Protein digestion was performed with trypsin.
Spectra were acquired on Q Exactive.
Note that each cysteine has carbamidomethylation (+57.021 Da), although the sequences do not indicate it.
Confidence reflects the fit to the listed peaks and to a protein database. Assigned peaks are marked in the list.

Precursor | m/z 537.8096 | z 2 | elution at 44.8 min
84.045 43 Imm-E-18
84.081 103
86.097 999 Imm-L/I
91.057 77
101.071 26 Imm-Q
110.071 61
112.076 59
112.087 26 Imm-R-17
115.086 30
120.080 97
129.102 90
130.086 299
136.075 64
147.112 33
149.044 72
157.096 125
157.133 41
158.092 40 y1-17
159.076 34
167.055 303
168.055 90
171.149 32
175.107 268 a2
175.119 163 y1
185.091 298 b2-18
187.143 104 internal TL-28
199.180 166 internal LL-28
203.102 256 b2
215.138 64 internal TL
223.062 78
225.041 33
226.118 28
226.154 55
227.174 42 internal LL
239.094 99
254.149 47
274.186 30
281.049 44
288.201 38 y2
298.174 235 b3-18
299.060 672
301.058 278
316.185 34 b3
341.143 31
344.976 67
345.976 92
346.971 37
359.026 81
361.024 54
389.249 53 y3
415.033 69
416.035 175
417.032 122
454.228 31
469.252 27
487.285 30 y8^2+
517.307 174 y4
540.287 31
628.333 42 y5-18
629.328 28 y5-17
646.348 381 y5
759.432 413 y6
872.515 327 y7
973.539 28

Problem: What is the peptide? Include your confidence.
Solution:
* TTLLEQTIR - 0.99

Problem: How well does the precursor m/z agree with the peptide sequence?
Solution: Referenced to the computed m/z of 537.8113, the error is -3.2 ppm.

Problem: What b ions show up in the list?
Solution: b2 and b3.

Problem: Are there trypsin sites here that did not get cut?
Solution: None.

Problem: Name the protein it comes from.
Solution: Hydrogenase nickel incorporation protein (hypB, A0A088ND36), residues 79 to 87.